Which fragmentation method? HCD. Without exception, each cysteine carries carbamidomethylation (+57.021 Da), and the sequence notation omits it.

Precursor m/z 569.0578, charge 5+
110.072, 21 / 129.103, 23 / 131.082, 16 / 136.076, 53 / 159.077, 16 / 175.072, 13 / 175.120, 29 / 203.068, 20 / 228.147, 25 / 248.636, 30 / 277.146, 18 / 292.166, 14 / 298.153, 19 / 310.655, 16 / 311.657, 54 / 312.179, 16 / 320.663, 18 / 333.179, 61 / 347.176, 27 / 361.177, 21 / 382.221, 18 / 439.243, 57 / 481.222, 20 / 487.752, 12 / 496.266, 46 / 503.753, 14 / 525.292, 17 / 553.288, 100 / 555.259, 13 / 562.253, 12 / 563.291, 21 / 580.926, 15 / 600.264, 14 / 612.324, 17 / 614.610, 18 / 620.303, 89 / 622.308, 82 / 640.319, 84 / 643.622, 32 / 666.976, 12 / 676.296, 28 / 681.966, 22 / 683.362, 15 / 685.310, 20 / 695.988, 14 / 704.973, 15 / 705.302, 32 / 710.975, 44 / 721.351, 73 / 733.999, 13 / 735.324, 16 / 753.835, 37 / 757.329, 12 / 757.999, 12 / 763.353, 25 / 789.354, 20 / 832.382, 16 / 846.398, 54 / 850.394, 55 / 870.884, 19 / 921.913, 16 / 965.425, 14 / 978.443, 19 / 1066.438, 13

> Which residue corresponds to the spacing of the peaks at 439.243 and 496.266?
A difference of 57.023 is observed; it matches glycine (G), residue mass 57.021.

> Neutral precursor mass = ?
The m/z less the proton mass (1.00728), all multiplied by 5, is 2840.253 Da.

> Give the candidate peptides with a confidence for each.
RAPGGGGSASDSTYAHGNGYQETGGGHHR [confident]

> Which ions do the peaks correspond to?
110.072,imm(H)
131.082,int(SA-CO)
136.076,imm(Y)
159.077,int(SA)
175.072,int(SD-CO)
175.120,y1
203.068,int(SD)
228.147,b2
248.636,b6 2+
277.146,b7 2+
310.655,y6 2+
311.657,b8-H2O 2+
312.179,y2
320.663,b8 2+
347.176,b9-H2O 2+
361.177,y7 2+
382.221,b4
439.243,b5
481.222,y9-NH3 2+
496.266,b6
525.292,a7
553.288,b7
562.253,y10-H2O 2+
580.926,y16 3+
612.324,a8
614.610,y17 3+
620.303,y6
622.308,b8-H2O
640.319,b8
643.622,y18 3+
676.296,y13-H2O 2+
681.966,y19 3+
685.310,y13 2+
710.975,y20 3+
721.351,y7
753.835,y14 2+
789.354,y15 2+
832.382,y8-H2O
850.394,y8
870.884,y16 2+

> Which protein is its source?
E3 ubiquitin-protein ligase ZNRF1 (ZNRF1, Q8ND25), residues 84 to 112.

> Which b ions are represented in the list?
b2, b4, b5, b6, b7 and b8.

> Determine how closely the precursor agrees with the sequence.
The theoretical m/z is 569.0545, which gives an error of +5.9 ppm.